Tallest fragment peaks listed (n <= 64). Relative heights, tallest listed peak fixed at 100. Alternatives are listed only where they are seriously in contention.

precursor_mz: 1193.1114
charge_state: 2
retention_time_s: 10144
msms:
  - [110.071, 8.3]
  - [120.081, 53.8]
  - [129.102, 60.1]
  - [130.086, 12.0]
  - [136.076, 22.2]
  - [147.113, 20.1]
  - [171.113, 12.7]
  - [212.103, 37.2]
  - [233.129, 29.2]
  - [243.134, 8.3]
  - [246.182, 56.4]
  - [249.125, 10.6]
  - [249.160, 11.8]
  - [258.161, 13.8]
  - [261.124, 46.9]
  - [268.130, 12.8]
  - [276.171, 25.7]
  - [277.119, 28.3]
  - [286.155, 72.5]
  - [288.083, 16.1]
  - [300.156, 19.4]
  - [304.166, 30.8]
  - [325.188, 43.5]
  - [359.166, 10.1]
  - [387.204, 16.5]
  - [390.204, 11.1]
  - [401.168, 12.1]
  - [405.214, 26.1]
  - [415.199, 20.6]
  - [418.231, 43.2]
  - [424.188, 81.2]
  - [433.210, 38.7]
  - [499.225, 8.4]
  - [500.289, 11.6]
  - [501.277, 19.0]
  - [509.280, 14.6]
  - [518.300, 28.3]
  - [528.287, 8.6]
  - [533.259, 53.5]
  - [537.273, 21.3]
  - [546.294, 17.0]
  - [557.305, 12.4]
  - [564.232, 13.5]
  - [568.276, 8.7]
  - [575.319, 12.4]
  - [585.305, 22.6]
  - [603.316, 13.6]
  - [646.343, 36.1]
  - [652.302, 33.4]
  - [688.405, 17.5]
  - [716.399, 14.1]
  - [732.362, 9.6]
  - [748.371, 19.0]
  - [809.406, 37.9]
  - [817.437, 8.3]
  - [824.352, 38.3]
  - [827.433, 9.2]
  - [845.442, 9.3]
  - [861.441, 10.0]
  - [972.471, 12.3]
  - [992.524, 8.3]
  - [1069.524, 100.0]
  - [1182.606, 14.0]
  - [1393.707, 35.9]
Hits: {"K(fo)FELGLEFPNLPYYIDGDVK": 0.80}
Marked peaks: 147.113 = y1, 246.182 = y2, 418.231 = y4, 533.259 = y5, 646.343 = y6, 809.406 = y7, 972.471 = y8, 1069.524 = y9, 1182.606 = y10, 1393.707 = y12, 304.166 = b2, 433.210 = b3, 546.294 = b4, 603.316 = b5, 716.399 = b6, 845.442 = b7, 130.086 = y1-NH3, 286.155 = b2-H2O, 415.199 = b3-H2O, 528.287 = b4-H2O, 585.305 = b5-H2O, 827.433 = b7-H2O, 861.441 = b14-H2O(2+), 129.102 = a1, 276.171 = a2, 405.214 = a3, 518.300 = a4, 575.319 = a5, 688.405 = a6, 171.113 = internal LG, 212.103 = internal PN, 233.129 = internal PY-CO, 243.134 = internal EL, 249.125 = internal FE-CO, 261.124 = internal PY, 277.119 = internal FE, 288.083 = internal DGD, 300.156 = internal ELG, 325.188 = internal PNL, 390.204 = internal FEL, 401.168 = internal IDGD, 424.188 = internal PYY, 537.273 = internal LPYY, 652.302 = internal PYYID, 748.371 = internal PNLPYY, 120.081 = imm F, 136.076 = imm Y

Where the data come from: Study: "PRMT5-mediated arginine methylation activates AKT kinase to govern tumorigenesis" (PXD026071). The sample comes from Homo sapiens. The study asks whether arginine methylation directly regulates AKT kinase activity and identifies PRMT5-mediated symmetric dimethylation of AKT1 at R391. For mass spectrometry, HA-AKT1 was expressed in HEK293T cells, immunoprecipitated, gel-purified and digested to map the methylation site. Sample conditions: strain: HEK293T; material: cells; genotype: HA-AKT1 overexpression; time: 48 h post transfection; extract: HA immunoprecipitation, AKT1 gel band. Protein digestion was performed with trypsin. Fragmentation by HCD; spectra measured on Orbitrap Fusion Lumos.